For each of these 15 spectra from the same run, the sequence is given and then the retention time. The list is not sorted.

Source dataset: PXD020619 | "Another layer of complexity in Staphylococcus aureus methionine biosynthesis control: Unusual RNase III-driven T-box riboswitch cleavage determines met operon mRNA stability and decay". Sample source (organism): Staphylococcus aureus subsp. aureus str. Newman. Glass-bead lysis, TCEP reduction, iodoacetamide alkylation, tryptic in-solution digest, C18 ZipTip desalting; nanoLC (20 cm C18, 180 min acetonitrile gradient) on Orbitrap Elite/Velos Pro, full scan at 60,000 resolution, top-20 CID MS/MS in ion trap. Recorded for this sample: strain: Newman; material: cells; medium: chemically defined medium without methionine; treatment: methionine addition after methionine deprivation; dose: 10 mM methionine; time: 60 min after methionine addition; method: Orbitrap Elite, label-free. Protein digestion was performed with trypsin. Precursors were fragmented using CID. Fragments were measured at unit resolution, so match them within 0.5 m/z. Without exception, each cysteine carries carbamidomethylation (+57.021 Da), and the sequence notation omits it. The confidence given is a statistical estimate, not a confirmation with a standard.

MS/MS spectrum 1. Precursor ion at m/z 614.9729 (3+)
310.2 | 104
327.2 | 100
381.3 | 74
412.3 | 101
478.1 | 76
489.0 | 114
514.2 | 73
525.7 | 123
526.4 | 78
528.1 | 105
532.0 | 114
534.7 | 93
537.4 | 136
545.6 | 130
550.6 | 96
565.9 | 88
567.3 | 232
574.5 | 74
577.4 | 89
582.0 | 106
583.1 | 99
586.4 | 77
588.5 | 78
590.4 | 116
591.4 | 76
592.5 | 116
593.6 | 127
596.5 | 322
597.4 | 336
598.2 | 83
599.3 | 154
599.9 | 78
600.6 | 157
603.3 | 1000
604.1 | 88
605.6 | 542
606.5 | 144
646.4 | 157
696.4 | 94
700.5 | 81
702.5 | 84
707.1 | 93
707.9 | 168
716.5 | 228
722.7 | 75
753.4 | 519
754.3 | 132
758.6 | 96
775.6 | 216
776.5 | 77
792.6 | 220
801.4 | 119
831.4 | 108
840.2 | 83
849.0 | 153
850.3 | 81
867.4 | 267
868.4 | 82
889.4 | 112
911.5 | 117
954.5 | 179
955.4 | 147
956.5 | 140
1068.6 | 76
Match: LKGISFENSNGEWAYK [confident]
Annotated peaks:
y2 310.2
y3 381.3
b4 412.3
b9 2+ 489.0
y9 2+ 534.7
y4 567.3
b11 2+ 574.5
y10 2+ 599.3
b6 646.4
y5 696.4
y12 2+ 716.5
y6 753.4
y6 isotope 754.3
b7 775.6
b7 isotope 776.5
y14 2+ 801.4
b15 2+ 849.0
y7 867.4
y7 isotope 868.4
b8 889.4
y8 954.5
y9 1068.6
tR = 69.4 min

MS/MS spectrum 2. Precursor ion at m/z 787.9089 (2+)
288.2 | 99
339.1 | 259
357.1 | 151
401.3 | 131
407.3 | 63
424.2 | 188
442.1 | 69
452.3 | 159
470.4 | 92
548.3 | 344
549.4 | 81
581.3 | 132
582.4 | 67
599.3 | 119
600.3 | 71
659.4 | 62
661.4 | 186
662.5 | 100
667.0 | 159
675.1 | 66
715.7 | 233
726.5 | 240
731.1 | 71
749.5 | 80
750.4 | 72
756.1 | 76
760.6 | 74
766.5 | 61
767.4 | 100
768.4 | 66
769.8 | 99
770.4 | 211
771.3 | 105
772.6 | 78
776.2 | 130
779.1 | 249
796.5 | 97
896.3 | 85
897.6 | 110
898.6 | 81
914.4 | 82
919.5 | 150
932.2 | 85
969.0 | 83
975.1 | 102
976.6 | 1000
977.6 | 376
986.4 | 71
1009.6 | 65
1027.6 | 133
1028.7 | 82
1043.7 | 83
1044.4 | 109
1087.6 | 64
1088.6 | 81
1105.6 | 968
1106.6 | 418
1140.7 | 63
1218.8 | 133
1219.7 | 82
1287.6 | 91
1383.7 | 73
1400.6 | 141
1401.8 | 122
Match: ELNIEGEEIM(ox)LLR [confident]
Annotated peaks:
y2 288.2
b3-H2O 339.1
b3 357.1
y3 401.3
b4-H2O 452.3
b4 470.4
y4 548.3
y4 isotope 549.4
b5-H2O 581.3
b5 599.3
y5 661.4
y5 isotope 662.5
y11 2+ 667.0
b7-H2O 767.4
y6-H2O 772.6
precursor-H2O 2+ 779.1
b8-H2O 896.3
b8 914.4
y7 919.5
y8 976.6
y8 isotope 977.6
b9-H2O 1009.6
b9 1027.6
b9 isotope 1028.7
y9-H2O 1087.6
y9 1105.6
y9 isotope 1106.6
b11 1287.6
b12-NH3 1383.7
b12 1400.6
b12 isotope 1401.8
tR = 107.8 min

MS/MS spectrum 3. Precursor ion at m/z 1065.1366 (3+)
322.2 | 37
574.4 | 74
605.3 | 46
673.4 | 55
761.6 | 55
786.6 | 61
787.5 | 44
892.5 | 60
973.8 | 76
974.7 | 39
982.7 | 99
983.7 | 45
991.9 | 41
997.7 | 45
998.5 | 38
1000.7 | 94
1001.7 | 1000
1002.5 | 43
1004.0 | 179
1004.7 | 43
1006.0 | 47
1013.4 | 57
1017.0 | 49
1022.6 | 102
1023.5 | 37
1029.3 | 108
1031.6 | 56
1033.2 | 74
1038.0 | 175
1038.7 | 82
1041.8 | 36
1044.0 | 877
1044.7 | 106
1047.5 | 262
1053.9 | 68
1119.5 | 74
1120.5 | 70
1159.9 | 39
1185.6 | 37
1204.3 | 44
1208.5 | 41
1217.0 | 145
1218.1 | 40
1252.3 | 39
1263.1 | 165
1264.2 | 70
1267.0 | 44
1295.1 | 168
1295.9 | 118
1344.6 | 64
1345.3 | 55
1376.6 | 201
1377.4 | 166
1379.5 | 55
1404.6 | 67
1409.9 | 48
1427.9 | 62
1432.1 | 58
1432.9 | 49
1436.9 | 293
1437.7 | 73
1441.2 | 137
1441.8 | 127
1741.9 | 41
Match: ALKEYGVDEDQYSNEDEM(ox)FQLVHDM(ox)R [probable]
Annotated peaks:
y2 322.2
y4 574.4
b5 605.3
y5 673.4
b7 761.6
y24 3+ 1004.0
y8-NH3 1044.7
y9 1208.5
y19 2+ 1217.0
y21 2+ 1295.1
y22 2+ 1376.6
y23-H2O 2+ 1432.1
b24 2+ 1436.9
y23 2+ 1441.2
b15 1741.9
tR = 73.4 min

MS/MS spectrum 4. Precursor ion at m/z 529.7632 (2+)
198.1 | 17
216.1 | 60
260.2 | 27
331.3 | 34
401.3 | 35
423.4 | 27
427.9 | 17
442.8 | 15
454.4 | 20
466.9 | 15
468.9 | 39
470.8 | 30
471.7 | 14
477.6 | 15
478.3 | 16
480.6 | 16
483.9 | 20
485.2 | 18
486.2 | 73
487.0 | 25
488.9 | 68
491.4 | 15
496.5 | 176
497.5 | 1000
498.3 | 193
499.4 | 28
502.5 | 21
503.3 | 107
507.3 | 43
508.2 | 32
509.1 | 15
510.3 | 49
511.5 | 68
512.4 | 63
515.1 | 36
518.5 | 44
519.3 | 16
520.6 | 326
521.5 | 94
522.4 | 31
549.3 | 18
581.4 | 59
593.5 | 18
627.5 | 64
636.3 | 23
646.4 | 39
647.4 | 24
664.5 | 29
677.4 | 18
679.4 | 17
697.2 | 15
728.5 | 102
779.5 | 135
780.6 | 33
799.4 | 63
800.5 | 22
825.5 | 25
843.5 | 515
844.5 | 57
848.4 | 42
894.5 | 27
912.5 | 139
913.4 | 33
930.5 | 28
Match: SKDM(ox)ASYLK [confident]
Annotated peaks:
b2 216.1
y2 260.2
b3 331.3
y3 423.4
y4 510.3
precursor-H2O 2+ 520.6
b5 549.3
y5 581.4
b6 636.3
y6 728.5
b7 799.4
b7 isotope 800.5
y7-H2O 825.5
y7 843.5
y7 isotope 844.5
b8-H2O 894.5
b8 912.5
b8 isotope 913.4
tR = 13.1 min

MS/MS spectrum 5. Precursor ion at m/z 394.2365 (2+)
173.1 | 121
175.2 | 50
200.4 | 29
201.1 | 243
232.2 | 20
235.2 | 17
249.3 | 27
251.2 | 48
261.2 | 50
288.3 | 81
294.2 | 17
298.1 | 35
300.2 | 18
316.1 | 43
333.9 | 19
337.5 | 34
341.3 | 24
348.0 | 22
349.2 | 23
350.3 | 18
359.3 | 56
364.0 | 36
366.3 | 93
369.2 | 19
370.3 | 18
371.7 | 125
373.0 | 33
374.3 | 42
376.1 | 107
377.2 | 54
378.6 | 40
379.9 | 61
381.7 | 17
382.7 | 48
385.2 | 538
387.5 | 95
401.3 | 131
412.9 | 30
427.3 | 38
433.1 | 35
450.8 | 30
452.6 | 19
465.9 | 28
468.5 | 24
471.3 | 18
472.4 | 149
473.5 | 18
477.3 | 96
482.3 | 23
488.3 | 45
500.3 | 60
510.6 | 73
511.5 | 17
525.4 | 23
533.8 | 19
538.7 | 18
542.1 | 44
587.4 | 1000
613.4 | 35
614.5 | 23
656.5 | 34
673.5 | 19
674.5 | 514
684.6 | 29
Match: ISDALIR [confident]
Annotated peaks:
a2 173.1
y1 175.2
b2 201.1
y2 288.3
b3-H2O 298.1
b3 316.1
precursor-H2O 2+ 385.2
y3 401.3
y4 472.4
y4 isotope 473.5
b5-H2O 482.3
b5 500.3
y5 587.4
b6 613.4
y6-H2O 656.5
y6 674.5
tR = 37.8 min

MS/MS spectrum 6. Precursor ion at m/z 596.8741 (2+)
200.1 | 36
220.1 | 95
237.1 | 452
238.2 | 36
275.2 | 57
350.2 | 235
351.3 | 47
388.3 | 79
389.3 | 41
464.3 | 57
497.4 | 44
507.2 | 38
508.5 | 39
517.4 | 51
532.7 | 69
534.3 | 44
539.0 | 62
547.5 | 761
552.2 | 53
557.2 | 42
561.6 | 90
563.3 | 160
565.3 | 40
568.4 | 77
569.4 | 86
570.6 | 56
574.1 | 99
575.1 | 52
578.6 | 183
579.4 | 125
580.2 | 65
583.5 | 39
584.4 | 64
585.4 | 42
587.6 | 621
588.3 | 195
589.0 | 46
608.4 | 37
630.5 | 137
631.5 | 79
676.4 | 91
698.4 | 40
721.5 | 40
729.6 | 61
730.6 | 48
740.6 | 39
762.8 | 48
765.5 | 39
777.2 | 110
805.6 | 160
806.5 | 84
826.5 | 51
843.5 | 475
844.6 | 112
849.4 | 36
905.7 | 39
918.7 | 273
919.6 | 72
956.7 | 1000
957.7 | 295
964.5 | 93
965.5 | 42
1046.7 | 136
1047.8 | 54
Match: VHINVIEIKK [confident]
Annotated peaks:
b2-NH3 220.1
b2 237.1
y2 275.2
b3 350.2
b3 isotope 351.3
y3 388.3
b4 464.3
y4 517.4
y9 2+ 547.5
b5 563.3
precursor-H2O 2+ 587.6
y5 630.5
b6 676.4
y6 729.6
b7 805.6
b7 isotope 806.5
y7-NH3 826.5
y7 843.5
y7 isotope 844.6
b8 918.7
b8 isotope 919.6
y8 956.7
y8 isotope 957.7
b9 1046.7
b9 isotope 1047.8
tR = 35.0 min

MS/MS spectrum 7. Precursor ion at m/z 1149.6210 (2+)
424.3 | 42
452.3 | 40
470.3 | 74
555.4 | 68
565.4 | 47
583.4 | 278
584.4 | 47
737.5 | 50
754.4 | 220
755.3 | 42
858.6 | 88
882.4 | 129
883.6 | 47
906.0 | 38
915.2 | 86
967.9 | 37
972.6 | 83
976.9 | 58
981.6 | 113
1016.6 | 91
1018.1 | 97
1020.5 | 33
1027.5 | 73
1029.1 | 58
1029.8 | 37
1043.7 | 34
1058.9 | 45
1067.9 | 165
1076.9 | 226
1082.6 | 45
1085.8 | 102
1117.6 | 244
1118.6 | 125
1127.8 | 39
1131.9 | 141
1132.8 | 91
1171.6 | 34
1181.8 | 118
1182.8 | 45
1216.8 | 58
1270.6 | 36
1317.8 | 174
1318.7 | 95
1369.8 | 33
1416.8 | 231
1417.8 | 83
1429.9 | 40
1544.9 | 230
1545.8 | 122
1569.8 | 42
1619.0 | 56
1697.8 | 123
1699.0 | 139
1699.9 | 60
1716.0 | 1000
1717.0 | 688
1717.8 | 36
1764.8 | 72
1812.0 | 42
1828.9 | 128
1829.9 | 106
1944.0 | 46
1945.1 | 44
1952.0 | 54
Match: KIIDIPSDVTVTFDGNHVTVK [confident]
Annotated peaks:
b4-H2O 452.3
b4 470.3
a5 555.4
y5 or b5 583.4
y7-NH3 737.5
y7 754.4
y7 isotope 755.3
y16 2+ or b16 2+ 858.6
b8 882.4
b8 isotope 883.6
y17-H2O 2+ 906.0
y17 2+ 915.2
y18 2+ 972.6
b9 981.6
y9 1016.6
b19-H2O 2+ 1018.1
y19 2+ 1029.1
b20 2+ or y20-H2O 2+ 1076.9
b10 1082.6
y20 2+ 1085.8
y10 1117.6
y10 isotope 1118.6
b11 1181.8
b11 isotope 1182.8
y11 1216.8
y12 1317.8
y12 isotope 1318.7
y13 1416.8
y13 isotope 1417.8
b13 1429.9
b14 1544.9
b14 isotope 1545.8
y15 1619.0
b16-H2O or y16-H2O 1697.8
b16-NH3 or y16-NH3 1699.0
y16 or b16 1716.0
y17-NH3 1812.0
y17 1828.9
y17 isotope 1829.9
y18 1944.0
y18 isotope 1945.1
b18 1952.0
tR = 101.3 min

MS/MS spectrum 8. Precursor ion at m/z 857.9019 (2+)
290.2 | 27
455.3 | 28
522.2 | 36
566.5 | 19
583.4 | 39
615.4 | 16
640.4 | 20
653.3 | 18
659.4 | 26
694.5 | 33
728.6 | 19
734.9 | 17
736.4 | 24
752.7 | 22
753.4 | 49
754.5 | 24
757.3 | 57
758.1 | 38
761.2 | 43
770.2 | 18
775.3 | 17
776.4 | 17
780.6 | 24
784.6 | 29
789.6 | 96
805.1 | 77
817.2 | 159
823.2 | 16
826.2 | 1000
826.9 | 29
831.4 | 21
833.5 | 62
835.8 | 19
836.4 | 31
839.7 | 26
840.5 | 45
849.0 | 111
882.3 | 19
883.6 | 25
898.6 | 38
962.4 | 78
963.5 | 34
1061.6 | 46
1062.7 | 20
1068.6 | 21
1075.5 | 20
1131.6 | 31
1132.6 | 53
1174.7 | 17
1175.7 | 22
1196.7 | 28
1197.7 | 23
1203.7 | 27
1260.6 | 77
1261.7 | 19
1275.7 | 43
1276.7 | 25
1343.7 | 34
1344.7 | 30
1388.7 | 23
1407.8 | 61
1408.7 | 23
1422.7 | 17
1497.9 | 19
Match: HGLFGAGIESSHAM(ox)ER [confident]
Annotated peaks:
b3-H2O 290.2
b4 455.3
y4 522.2
b6 583.4
b7 640.4
y5 659.4
b8 753.4
b8 isotope 754.5
y15 2+ 789.6
y7 833.5
precursor-H2O 2+ 849.0
y8 962.4
y8 isotope 963.5
y10 1132.6
b12-H2O 1175.7
y11 1203.7
y12 1260.6
y12 isotope 1261.7
y13 1407.8
y13 isotope 1408.7
tR = 34.6 min

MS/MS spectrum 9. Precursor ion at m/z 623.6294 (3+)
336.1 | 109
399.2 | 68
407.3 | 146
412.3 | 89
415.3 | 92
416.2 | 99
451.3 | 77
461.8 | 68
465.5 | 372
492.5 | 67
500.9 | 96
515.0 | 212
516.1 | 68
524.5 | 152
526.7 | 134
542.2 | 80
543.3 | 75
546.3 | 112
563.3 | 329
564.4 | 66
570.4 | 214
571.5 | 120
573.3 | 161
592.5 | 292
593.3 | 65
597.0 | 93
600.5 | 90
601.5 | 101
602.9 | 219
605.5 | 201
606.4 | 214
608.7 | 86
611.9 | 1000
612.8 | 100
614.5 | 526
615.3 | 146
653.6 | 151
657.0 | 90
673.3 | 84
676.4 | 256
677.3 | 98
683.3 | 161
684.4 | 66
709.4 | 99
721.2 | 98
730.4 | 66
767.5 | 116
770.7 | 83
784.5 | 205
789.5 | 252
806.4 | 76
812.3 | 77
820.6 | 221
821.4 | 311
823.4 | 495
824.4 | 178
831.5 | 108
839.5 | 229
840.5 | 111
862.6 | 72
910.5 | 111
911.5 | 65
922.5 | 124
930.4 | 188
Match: QYHQLNYVNYFDHK [confident]
Annotated peaks:
y3 399.2
y7 2+ 461.8
b7-H2O 2+ 465.5
y4 546.3
y9 2+ 600.5
y10 2+ 657.0
y5 709.4
y11 2+ 721.2
b6 or b12-H2O 2+ 784.5
y12 2+ 789.5
y6-NH3 806.4
y6 823.4
y6 isotope 824.4
y7 922.5
tR = 55.3 min

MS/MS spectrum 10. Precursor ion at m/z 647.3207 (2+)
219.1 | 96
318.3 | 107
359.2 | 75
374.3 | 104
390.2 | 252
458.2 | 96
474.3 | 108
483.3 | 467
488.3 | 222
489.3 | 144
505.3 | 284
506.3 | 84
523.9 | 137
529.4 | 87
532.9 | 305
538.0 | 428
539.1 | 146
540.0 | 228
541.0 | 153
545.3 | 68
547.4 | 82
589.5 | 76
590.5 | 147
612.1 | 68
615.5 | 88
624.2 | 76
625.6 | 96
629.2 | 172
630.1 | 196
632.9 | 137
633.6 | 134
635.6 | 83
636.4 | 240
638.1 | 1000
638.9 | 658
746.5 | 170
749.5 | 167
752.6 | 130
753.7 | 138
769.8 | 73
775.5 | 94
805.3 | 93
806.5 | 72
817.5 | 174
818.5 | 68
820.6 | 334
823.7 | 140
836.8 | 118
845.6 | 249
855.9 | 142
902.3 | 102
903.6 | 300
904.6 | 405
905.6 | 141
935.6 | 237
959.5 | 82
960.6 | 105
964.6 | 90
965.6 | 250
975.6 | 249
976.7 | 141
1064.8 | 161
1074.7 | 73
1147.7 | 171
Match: NDEDALFDKVK [confident]
Annotated peaks:
b3 359.2
y3 374.3
b4 474.3
y9 2+ 532.9
b5 545.3
y10 2+ 590.5
y5 636.4
precursor-H2O 2+ 638.1
y6 749.5
b7 805.3
y7 820.6
y8 935.6
y9 1064.8
b10 1147.7
tR = 57.6 min

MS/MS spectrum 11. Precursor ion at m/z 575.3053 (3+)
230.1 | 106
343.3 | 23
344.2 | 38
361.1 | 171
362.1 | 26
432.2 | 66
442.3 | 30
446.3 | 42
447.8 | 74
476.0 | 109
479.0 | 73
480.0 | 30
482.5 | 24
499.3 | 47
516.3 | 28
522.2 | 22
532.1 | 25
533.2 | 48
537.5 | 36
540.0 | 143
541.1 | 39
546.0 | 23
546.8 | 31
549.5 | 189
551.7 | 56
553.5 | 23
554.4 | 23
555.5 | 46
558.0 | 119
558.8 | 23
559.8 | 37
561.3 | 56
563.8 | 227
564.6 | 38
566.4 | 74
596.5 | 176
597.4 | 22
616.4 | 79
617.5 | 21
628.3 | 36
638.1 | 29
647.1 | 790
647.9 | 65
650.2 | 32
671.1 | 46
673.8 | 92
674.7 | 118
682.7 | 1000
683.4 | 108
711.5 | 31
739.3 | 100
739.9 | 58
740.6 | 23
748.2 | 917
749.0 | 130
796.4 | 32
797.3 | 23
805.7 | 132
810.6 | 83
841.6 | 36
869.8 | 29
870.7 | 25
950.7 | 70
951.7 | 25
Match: NDMATIKPEEIVHVK [confident]
Annotated peaks:
b2 230.1
b3 361.1
b3 isotope 362.1
b4 432.2
y8 2+ 476.0
b5 533.2
y9 2+ 540.0
y10 2+ 596.5
y11 2+ 647.1
y12 2+ 682.7
y13 2+ 748.2
y14 2+ 805.7
y8 950.7
y8 isotope 951.7
tR = 64.5 min

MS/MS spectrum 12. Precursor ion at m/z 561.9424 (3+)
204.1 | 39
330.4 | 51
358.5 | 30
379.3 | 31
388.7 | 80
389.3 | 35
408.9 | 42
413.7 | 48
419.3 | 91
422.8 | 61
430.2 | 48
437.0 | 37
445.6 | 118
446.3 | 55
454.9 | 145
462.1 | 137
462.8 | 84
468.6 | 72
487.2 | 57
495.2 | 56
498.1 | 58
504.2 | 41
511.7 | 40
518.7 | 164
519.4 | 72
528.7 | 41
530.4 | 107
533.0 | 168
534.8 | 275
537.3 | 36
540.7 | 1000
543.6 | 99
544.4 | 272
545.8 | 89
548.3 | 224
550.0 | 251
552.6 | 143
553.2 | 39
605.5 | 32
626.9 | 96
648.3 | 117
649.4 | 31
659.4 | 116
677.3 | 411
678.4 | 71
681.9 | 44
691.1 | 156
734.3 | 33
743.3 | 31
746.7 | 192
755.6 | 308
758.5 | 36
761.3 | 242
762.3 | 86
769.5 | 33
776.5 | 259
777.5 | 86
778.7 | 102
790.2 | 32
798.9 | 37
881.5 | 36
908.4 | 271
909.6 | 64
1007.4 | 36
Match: SSEKTDLM(ox)VEESKGK [confident]
Annotated peaks:
y2 204.1
y7 2+ 388.7
y4 419.3
b8 2+ 454.9
y8 2+ 462.1
y9 2+ 518.7
y5-H2O 530.4
y14 3+ 533.0
y5 548.3
y11 2+ 626.9
b6 648.3
b6 isotope 649.4
y6-H2O 659.4
y6 677.3
y6 isotope 678.4
y12 2+ 691.1
b7-H2O 743.3
y13 2+ 755.6
b7 761.3
b7 isotope 762.3
b14 2+ 769.5
y7 776.5
y7 isotope 777.5
y14 2+ 798.9
b8 908.4
b8 isotope 909.6
b9 1007.4
tR = 13.4 min

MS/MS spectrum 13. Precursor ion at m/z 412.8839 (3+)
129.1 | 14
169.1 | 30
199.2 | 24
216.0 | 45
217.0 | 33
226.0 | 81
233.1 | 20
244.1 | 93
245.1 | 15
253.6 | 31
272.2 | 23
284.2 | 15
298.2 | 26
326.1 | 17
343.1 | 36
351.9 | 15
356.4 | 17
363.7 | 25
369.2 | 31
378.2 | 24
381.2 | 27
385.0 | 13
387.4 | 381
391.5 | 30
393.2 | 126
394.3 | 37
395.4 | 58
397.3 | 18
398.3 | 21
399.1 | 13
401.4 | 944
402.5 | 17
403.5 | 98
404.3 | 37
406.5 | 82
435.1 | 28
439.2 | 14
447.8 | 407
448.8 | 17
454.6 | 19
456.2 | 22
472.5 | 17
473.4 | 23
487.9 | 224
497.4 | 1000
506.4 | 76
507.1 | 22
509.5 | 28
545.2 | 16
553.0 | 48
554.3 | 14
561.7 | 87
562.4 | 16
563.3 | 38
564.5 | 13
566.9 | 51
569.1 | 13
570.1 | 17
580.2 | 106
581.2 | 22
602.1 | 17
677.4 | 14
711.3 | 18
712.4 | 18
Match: NEVAPYKYPR [confident]
Annotated peaks:
a2 216.0
b2-H2O 226.0
b2 244.1
y2 272.2
b3 343.1
y5 2+ 363.7
b7-NH3 2+ or b7-H2O 2+ 393.2
b7 2+ 401.4
y3 435.1
y7 2+ 447.8
y8 2+ 497.4
y9 2+ 561.7
y4 563.3
y4 isotope 564.5
tR = 25.0 min

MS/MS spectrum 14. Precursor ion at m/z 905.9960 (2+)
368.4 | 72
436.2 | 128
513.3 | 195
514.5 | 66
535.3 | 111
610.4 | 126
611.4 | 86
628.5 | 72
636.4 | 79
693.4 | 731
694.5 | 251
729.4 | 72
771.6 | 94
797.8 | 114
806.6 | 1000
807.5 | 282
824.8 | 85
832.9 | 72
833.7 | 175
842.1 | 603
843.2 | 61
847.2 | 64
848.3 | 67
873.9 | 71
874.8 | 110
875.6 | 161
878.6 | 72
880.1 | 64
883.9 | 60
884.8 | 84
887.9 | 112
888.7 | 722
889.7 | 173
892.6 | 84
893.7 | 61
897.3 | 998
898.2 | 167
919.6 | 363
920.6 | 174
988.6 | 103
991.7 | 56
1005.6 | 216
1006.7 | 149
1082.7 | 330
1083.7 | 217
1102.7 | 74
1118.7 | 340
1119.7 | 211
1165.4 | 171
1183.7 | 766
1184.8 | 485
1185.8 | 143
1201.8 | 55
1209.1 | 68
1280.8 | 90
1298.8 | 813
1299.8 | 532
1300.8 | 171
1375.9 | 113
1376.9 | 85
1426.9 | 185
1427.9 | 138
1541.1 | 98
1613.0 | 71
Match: KAANKDTYILGTVGGFR [confident]
Annotated peaks:
b4-NH3 368.4
y4 436.2
b5 513.3
b5 isotope 514.5
y5 535.3
b6-H2O 610.4
b6 628.5
y6 636.4
y7 693.4
y7 isotope 694.5
b7 729.4
y8 806.6
y8 isotope 807.5
y16 2+ 842.1
b8 892.6
b8 isotope 893.7
precursor-H2O 2+ 897.3
y9 919.6
y9 isotope 920.6
b9-NH3 988.6
b9 1005.6
b9 isotope 1006.7
y10 1082.7
y10 isotope 1083.7
b10 1118.7
b10 isotope 1119.7
y11 1183.7
y11 isotope 1184.8
y12-H2O 1280.8
y12 1298.8
y12 isotope 1299.8
b13 1375.9
b13 isotope 1376.9
y13 1426.9
y13 isotope 1427.9
y14 1541.1
tR = 56.5 min

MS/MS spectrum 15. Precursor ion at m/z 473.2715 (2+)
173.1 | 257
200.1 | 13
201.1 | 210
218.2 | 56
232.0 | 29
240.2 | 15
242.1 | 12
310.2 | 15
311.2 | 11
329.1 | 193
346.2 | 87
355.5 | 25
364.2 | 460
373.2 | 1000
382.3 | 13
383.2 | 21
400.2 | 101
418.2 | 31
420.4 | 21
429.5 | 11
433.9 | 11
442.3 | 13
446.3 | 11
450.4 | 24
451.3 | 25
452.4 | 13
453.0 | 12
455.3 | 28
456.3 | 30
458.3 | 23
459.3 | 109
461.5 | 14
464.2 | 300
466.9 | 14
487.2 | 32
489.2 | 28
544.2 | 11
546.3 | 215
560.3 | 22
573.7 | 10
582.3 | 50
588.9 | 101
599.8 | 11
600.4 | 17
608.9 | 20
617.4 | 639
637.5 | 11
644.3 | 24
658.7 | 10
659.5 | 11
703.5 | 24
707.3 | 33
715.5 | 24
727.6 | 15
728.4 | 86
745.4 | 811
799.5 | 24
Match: SIQASIQAK [confident]
Annotated peaks:
a2 173.1
b2 201.1
y2 218.2
b3 329.1
y3 346.2
y7-H2O 2+ 364.2
y7 2+ 373.2
b4-NH3 383.2
b4 400.2
y4 459.3
precursor-H2O 2+ 464.2
b5 487.2
y5 546.3
b6-H2O 582.3
y6 617.4
b7 728.4
y7 745.4
b8 799.5
tR = 22.5 min